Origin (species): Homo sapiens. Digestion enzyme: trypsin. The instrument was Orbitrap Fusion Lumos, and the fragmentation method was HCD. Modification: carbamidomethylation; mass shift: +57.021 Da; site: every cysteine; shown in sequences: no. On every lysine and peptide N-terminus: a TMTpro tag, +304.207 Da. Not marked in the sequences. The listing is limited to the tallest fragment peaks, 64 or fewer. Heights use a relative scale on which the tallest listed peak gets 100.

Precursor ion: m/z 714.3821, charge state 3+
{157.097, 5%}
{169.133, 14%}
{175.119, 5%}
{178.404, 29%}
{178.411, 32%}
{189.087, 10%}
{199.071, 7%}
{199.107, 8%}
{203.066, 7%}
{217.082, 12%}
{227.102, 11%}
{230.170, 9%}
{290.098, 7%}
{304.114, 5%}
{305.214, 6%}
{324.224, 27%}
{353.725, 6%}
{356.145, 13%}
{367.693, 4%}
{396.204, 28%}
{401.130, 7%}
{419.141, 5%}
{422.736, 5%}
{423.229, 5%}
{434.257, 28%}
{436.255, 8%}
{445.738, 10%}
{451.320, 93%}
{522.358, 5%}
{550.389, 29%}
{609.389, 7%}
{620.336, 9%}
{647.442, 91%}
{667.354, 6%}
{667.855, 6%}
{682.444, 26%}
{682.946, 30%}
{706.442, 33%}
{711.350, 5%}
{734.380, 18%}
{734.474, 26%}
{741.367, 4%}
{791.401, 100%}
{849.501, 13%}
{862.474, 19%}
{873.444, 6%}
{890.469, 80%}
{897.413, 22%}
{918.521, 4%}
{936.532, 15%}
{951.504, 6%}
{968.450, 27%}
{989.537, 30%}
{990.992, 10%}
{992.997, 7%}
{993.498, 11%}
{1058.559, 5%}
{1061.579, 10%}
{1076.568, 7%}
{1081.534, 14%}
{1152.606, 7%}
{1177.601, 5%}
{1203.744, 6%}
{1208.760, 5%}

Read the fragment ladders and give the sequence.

The 3+ precursor at m/z 714.3821 corresponds to a neutral mass of 2140.124 Da.

y series, C-terminal residue first, counted from water plus a proton (19.018):
y1 451.320: +432.302 = K(+304.21)
y2 550.389: +99.069 = V
y3 647.442: +97.053 = P
y4 734.474: +87.032 = S
y5 849.501: +115.027 = D
y6 936.532: +87.031 = S
y8 1152.606: +216.074 = tentatively D + T, or E + S, order unknown
The gap from the last y ion to the whole peptide (MH+) is 988.53, which corresponds to an unresolved gap

b series, read from the N-terminus, starting from a proton (1.007):
b1 434.257: +433.250 = E with the terminal +304.21
b2 620.336: +186.079 = W
b3 734.380: +114.044 = N
b4 791.401: +57.021 = G
b5 890.469: +99.068 = V
b6 989.537: +99.068 = V
b7 1076.568: +87.031 = S

From b 1076.568, y 936.532 and the neutral mass: 129.04 = E

The peptide in the match is EWNGVVSESDSPVK, at 2140.130 Da by calculation.

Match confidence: firm, 99%
Fragment matches: 157.097 is internal GV, 189.087 is internal SE-CO, 199.071 is internal SE-H2O, 203.066 is internal SD, 217.082 is internal SE, 290.098 is internal SDS, 304.114 is internal SES, 305.214 is whole tag, 324.224 is y_3++, 419.141 is internal SESD, 434.257 is b_1+, 451.320 is y_1+, 550.389 is y_2+, 620.336 is b_2+, 647.442 is y_3+, 734.380 is b_3+, 734.474 is y_4+, 791.401 is b_4+, 849.501 is y_5+, 862.474 is a_5+, 873.444 is b_5-NH3+, 890.469 is b_5+, 918.521 is y_6-H2O+, 936.532 is y_6+, 989.537 is b_6+, 1058.559 is b_7-H2O+, 1076.568 is b_7+, 1152.606 is y_8+